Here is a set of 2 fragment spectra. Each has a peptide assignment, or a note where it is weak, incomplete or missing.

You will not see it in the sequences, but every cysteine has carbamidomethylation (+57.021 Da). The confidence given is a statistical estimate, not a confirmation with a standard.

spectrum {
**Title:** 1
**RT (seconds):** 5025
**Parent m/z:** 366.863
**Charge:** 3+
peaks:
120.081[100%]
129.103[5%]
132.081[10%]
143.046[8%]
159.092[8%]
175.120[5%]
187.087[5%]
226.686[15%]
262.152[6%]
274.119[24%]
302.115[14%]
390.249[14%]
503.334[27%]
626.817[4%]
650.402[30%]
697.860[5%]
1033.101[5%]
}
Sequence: FDWFLKSR
How sure: 0.50
Could also be: FDWFIKSR - 0.50
Matched peaks, taking the likeliest candidate:
  120.081 immonium F
  159.092 immonium W
  175.120 y1
  262.152 y2
  274.119 int(DW-CO)
  302.115 int(DW)
  390.249 y3
  503.334 y4
  650.402 y5

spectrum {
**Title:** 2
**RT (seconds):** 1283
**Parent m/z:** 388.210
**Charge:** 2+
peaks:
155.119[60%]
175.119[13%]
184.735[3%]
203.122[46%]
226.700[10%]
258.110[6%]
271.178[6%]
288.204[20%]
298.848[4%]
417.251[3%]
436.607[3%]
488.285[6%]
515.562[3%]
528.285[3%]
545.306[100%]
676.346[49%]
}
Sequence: VMGAELR
How sure: 0.50
Could also be: VMGAEIR - 0.50
Matched peaks, taking the likeliest candidate:
  175.119 y1
  203.122 a2
  258.110 int(GAE)
  271.178 y2-NH3
  288.204 y2
  417.251 y3
  488.285 y4
  528.285 y5-NH3
  545.306 y5
  676.346 y6

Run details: This one is from Homo sapiens. The digestion used trypsin. Peptides were fragmented with HCD and the spectra were recorded on Orbitrap Exploris 480.